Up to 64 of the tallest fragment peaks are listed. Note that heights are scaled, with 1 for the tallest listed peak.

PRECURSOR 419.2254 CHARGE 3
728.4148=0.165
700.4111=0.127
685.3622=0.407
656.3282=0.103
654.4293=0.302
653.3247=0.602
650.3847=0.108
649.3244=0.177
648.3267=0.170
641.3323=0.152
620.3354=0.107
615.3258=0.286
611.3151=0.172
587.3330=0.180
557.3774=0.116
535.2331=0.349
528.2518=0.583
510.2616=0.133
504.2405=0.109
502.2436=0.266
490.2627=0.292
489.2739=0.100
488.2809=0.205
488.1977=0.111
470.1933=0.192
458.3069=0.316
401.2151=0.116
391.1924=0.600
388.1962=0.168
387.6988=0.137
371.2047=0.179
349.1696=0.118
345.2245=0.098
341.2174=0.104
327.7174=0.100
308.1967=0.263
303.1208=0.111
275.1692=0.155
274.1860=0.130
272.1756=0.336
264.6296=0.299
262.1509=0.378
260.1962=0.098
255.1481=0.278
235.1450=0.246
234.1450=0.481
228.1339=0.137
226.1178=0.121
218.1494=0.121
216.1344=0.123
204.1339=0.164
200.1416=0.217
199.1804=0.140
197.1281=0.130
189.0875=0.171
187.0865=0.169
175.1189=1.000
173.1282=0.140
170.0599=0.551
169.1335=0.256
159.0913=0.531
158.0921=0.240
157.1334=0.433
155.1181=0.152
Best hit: VRDMIIHESR
Confidence: 99%
PTMs: none
Chemical formula: C52H90N18O16S
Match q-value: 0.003
Order taken from the database: V1-D3
Fragment ions: 175.1189 = y1, 262.1509 = y2, 391.1924 = y3, 528.2518 = y4, 264.6296 = y4^2+, 641.3323 = y5, 371.2047 = b3, 502.2436 = b4, 615.3258 = b5, 728.4148 = b6, 158.0921 = y1-NH3, 587.3330 = a5

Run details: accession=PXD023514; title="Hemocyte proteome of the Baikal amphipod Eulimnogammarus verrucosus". Recorded for this sample: organism: Eulimnogammarus verrucosus; material: hemocytes. The protease used was trypsin. MS used: Q Exactive.